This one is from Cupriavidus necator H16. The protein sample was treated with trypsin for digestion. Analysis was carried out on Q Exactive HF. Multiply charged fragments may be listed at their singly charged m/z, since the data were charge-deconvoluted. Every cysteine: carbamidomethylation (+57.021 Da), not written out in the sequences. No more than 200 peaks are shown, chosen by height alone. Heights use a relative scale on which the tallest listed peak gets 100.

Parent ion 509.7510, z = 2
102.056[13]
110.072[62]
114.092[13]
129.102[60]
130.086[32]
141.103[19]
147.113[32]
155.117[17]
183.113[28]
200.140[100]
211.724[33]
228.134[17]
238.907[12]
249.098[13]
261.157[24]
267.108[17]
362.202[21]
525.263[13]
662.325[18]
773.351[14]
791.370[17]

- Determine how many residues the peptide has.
  It contains 9 residues.

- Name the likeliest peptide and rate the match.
  1. NIEHYTGGK (confidence 0.99)

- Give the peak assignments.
    102.056 imm. E
  110.072 imm. H
  129.102 y(1)-18
  130.086 y(1)-17
  147.113 y(1)
  200.140 a(2)
  228.134 b(2)
  249.098 internal-EH-18
  261.157 y(3)
  267.108 internal-EH
  362.202 y(4)
  525.263 y(5)
  662.325 y(6)
  773.351 y(7)-18
  791.370 y(7)

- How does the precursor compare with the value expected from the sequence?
  The theoretical value, m/z 509.7513, yields a relative error of -0.5 ppm.

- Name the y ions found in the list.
  y1, y3, y4, y5, y6 and y7.

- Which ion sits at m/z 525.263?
  m/z 525.263 represents y(5), namely the last 5 residues (YTGGK), charge 1+.